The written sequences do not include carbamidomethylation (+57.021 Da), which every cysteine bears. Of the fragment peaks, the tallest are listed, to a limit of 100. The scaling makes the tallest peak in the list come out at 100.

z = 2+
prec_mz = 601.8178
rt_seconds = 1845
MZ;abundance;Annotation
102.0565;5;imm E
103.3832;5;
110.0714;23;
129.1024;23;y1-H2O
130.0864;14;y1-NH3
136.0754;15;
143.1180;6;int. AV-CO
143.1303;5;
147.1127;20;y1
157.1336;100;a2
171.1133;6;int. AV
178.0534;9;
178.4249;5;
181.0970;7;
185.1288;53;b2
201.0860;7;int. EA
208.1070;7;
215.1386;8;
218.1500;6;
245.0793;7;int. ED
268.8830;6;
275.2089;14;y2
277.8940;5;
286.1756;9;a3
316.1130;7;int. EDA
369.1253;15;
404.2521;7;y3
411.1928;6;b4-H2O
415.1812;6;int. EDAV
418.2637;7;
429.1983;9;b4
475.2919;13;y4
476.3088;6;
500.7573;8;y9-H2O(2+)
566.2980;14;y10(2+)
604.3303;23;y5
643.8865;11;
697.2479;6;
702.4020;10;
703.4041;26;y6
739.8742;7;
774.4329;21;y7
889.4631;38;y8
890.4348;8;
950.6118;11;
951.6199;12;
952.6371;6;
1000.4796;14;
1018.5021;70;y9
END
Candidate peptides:
1. ALEDAVEAEKK | almost certain
Modified residues: none; Error: +1.7 ppm; Explained intensity: 71%; Bonds covered: 10 of 10; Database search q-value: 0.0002; Precursor neutral mass: 1201.621 Da

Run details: Proteins were cut into peptides with trypsin. The fragmentation method was HCD, and the measurements were made on Q Exactive.